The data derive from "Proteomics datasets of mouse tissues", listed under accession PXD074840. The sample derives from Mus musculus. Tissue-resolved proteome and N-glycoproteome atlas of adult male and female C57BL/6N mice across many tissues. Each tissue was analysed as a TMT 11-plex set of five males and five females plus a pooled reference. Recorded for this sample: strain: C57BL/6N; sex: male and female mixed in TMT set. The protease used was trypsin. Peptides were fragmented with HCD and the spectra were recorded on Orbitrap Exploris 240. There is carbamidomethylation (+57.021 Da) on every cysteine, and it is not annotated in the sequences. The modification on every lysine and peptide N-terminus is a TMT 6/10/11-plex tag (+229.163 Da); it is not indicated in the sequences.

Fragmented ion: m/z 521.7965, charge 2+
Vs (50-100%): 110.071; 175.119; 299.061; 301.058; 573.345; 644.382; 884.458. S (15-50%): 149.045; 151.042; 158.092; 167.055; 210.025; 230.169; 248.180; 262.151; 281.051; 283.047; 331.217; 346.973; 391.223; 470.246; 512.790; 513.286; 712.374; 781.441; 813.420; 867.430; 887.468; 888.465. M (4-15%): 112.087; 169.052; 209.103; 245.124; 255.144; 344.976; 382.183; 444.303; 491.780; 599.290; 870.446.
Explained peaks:
H immonium	110.07
R-NH3 immonium	112.09
y1-NH3	158.09
y1	175.12
int(AH)	209.10
intact tag	230.17
y2-NH3	245.12
y2	262.15
b1	331.22
y3-NH3	382.18
b5²⁺	391.22
b2	444.30
y4	470.25
p-H2O²⁺	512.79
p-NH3²⁺	513.29
b3	573.35
y5	599.29
b4	644.38
y6	712.37
b5	781.44
Shortlist:
1. TIEAHSR | confident, 99%
Precursor error: +1.4 ppm
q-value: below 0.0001
Protein match: Dihydropyrimidinase-related protein 2 (Dpysl2, O08553)
Neutral mass: 1041.578 Da
Residues whose order the peaks leave open: none